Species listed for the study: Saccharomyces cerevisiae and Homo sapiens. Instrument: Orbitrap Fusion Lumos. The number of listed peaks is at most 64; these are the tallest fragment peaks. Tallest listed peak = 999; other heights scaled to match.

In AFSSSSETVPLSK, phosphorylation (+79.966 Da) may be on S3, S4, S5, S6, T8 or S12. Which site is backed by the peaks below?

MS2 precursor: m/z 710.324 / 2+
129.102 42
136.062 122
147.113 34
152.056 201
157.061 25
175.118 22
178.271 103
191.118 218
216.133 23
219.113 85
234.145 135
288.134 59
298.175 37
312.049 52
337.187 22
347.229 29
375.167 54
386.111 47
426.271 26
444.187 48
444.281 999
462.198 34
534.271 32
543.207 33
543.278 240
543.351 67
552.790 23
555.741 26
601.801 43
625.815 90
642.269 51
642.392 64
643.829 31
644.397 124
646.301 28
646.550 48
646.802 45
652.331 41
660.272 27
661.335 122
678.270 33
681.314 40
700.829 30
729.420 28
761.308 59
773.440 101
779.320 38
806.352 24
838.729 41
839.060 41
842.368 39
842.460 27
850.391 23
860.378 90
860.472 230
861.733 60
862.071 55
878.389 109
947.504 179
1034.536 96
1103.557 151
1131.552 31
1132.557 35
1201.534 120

Checked against b3 at 386.111 and y10 at 1034.536: S3 fits, no fit for S4. b3 at 386.111, y9 at 947.504 and y10 at 1034.536: consistent with S3, not with S5. y8 at 860.472, y9 at 947.504 and y10 at 1034.536: consistent with S3, not with S6. The modified residue is S3: AFS[Phospho]SSSETVPLSK.

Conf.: 0.99
Fragment matches:
- 129.102: y1-H2O
- 147.113: y1
- 191.118: a2
- 216.133: y2-H2O
- 219.113: b2
- 234.145: y2
- 288.134: b3-H3PO4
- 298.175: internal TVP
- 347.229: y3
- 375.167: b4-H3PO4
- 386.111: b3
- 426.271: y4-H2O
- 444.281: y4
- 462.198: b5-H3PO4
- 543.351: y5
- 625.815: y12-H3PO4^2+
- 644.397: y6
- 661.335: parent-H3PO4^2+
- 678.270: b7-H3PO4
- 773.440: y7
- 779.320: b8-H3PO4
- 842.460: y8-H2O
- 860.472: y8
- 878.389: b9-H3PO4
- 947.504: y9
- 1034.536: y10
- 1103.557: y11-H3PO4
- 1201.534: y11